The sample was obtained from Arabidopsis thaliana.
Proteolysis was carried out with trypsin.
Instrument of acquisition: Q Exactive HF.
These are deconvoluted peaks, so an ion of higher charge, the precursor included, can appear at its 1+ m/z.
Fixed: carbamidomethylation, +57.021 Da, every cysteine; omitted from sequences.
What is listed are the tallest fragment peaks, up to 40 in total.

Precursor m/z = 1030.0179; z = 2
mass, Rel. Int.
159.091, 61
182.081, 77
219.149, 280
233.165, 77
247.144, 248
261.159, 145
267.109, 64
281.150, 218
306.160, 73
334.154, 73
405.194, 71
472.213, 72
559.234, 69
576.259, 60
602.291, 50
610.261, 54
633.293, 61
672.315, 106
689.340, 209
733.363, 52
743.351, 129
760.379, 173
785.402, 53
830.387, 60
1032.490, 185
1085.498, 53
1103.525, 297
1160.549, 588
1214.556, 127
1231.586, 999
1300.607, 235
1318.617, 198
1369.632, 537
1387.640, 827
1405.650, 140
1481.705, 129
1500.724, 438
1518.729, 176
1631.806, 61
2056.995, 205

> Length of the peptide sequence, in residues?
21 residues in total.

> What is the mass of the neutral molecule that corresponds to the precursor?
2058.021 Da, from (m/z − 1.00728) × 2.

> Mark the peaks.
{"imm(W)": 159.091, "y(1)+": 182.081, "internal FV-CO": 219.149, "internal LF-CO": 233.165, "internal FV": 247.144, "internal LF": 261.159, "y(2)+": 281.150, "a(2)+": 306.160, "b(2)+": 334.154, "b(3)+": 405.194, "b(5)-NH3+": 559.234, "b(5)+": 576.259, "b(6)-NH3+": 672.315, "b(6)+": 689.340, "b(7)-NH3+": 743.351, "b(7)+": 760.379, "b(8)-NH3+": 830.387, "b(11)+": 1032.490, "b(12)+": 1103.525, "b(13)+": 1160.549, "b(14)-NH3+": 1214.556, "b(14)+": 1231.586, "b(15)-H2O+": 1300.607, "b(15)+": 1318.617, "b(16)-H2O+": 1387.640, "b(16)+": 1405.650, "b(17)-H2O+": 1500.724, "b(17)+": 1518.729, "b(18)+": 1631.806}

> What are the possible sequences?
WFAGNLASGGAAGASSLLFVY
How sure: 0.99
Alternative assignments: none

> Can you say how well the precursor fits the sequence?
Since the calculated m/z is 1030.0178, the error works out to +0.1 ppm.

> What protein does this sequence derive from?
ADP,ATP carrier protein 2, mitochondrial (AAC2, P40941), residues 188 to 208; it is shared, with other genes numbering 4.

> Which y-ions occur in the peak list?
y1 and y2.